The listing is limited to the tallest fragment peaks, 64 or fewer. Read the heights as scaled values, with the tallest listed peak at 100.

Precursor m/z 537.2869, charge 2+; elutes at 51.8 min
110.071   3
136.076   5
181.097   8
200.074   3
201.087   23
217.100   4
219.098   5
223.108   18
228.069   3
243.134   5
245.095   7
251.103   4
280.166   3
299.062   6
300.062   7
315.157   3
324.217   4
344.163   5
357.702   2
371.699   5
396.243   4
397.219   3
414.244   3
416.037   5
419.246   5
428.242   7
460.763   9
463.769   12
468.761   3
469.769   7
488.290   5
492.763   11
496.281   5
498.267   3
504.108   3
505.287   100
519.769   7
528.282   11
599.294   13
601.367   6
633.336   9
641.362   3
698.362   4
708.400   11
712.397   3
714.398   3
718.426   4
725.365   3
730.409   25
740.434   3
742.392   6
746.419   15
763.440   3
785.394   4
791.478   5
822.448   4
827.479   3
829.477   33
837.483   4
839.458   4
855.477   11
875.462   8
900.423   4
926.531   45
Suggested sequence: M[Oxidation]PVERILEA
How sure: very strong, 99%
Theoretical neutral mass: 1072.5587 Da; Precursor error: +0.5 ppm; Neutral mass: 1072.559 Da; Order taken from the database: none
What each peak is:
505.287 → parent-CH4SO^2
926.531 → y8
829.477 → y7
730.409 → y6
201.087 → y2-H2O
463.769 → y8^2
855.477 → b7
492.763 → b8^2
528.282 → parent-H2O^2
181.097 → b2-CH4SO
428.242 → b7^2
245.095 → b2
742.392 → b6
601.367 → y5
243.134 → int. LE
344.163 → b3
791.478 → b7-CH4SO
371.699 → b6^2
219.098 → y2
217.100 → a2
725.365 → b6-NH3
712.397 → y6-H2O
280.166 → b3-CH4SO
827.479 → a7
714.398 → a6
315.157 → b5^2

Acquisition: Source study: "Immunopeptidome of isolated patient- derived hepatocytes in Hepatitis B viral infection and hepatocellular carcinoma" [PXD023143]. The sample material stems from Homo sapiens. The sample: extract: HLA-I bound peptides (immunoprecipitation). Protease digestion: not performed. For these measurements the instrument was Orbitrap Fusion Lumos and fragmentation was done by HCD.